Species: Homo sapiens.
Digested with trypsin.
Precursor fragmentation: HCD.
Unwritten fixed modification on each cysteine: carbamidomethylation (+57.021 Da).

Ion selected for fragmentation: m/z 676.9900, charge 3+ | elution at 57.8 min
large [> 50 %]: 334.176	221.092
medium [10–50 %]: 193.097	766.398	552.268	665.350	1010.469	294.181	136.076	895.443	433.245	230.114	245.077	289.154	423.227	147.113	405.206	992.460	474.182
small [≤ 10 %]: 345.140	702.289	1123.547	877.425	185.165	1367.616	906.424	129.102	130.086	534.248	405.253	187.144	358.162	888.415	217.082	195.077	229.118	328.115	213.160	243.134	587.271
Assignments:
147.11 y1 +K
294.18 y2 +F
423.23 y3 +E
552.27 y4 +E
665.35 y5 +L
766.40 y6 +T
895.44 y7 +Q(+0.98)
1010.47 y8 +D
1123.55 y9 +L
1367.62 y11 +DE
221.09 b2 +GY
334.18 b3 +L
433.25 b4 +V
906.42 b8
129.10 y1-H2O
130.09 y1-NH3
877.43 y7-H2O
992.46 y8-H2O
888.42 b8-H2O
193.10 a2
405.25 a4
185.17 int. LV-CO
213.16 int. LV
217.08 int. DE-CO
229.12 int. LD
230.11 int. TQ
243.13 int. EL
245.08 int. DE
345.14 int. TQD
358.16 int. DEL
474.18 int. TQDE
136.08 immonium Y
Potential peptides:
- GYLVTQDELDQ(+0.98)TLEEFK	0.99
Modifications: deamidation on Q11
Formula: C90H137N19O34
Calculated monoisotopic mass: 2027.9575 Da
Precursor error: -4.6 ppm
Backbone bonds with an ion: 13 of 16